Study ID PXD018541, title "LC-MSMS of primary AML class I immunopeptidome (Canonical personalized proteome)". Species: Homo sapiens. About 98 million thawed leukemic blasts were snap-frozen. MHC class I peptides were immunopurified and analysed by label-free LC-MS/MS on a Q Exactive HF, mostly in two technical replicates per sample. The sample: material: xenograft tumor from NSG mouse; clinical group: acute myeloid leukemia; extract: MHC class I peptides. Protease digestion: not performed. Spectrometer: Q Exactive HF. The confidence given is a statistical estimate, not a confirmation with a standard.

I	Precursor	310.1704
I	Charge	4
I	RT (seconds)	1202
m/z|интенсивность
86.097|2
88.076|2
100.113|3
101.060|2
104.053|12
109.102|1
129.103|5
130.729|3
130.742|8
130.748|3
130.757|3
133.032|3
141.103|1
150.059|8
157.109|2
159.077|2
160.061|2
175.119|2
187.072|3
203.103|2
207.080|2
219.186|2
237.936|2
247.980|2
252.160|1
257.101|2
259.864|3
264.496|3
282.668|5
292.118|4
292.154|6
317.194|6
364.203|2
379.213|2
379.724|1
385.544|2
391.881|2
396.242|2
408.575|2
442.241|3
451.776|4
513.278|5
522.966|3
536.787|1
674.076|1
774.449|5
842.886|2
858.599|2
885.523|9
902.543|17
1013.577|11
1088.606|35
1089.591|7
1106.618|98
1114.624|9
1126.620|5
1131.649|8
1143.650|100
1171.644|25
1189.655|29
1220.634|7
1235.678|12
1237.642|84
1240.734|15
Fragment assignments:
m/z 104.053: imm M
m/z 150.059: y1
m/z 157.109: b2^2+
m/z 207.080: y2
m/z 379.213: b6-NH3^2+
m/z 451.776: b7^2+
m/z 774.449: b6
m/z 885.523: b7-NH3
m/z 902.543: b7
m/z 1013.577: b8-H2O
m/z 1088.606: b9
First choice: RRFRASKEGM (very high)
Formula: C51H88N20O14S
Error: +1.2 ppm
Matched intensity: 17%
Backbone bonds with an ion: 5 of 9
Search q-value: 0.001
From protein: 5'-3' exoribonuclease 2 (XRN2, Q9H0D6)
Location: 117-126
Organism: Homo sapiens
Precursor neutral mass: 1236.652 Da
Stretches of unproven order: F3-S6